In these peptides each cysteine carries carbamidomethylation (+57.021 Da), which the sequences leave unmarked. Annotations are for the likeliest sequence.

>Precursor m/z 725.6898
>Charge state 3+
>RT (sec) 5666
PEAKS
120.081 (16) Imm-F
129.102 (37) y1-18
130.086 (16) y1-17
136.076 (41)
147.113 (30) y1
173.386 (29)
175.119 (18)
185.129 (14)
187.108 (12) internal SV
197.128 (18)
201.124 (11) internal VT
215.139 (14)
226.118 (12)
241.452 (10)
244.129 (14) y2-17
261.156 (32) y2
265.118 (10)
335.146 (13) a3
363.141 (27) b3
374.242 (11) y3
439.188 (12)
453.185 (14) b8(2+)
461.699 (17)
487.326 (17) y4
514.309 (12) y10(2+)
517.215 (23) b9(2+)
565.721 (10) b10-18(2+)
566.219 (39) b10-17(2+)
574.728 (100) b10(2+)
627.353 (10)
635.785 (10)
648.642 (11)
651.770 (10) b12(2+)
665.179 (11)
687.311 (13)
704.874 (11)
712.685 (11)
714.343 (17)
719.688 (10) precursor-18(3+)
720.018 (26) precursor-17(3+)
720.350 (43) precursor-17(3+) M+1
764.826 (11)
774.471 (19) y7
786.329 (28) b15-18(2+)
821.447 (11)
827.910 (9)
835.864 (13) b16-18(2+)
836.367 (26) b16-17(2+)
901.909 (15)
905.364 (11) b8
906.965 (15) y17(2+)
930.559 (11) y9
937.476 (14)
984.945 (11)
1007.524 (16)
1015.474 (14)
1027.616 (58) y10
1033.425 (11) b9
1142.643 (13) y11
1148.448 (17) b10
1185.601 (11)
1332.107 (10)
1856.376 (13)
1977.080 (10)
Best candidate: QD[Dehydrated]HNGFSHQDPGVTSVLLNK [0.85]
Mods: dehydration on D2; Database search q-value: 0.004; Order taken from the database: Q1-H3, N4-H8, T14-V16

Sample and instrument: The sample was digested using trypsin. The fragmentation method was HCD, and the measurements were made on Orbitrap Fusion.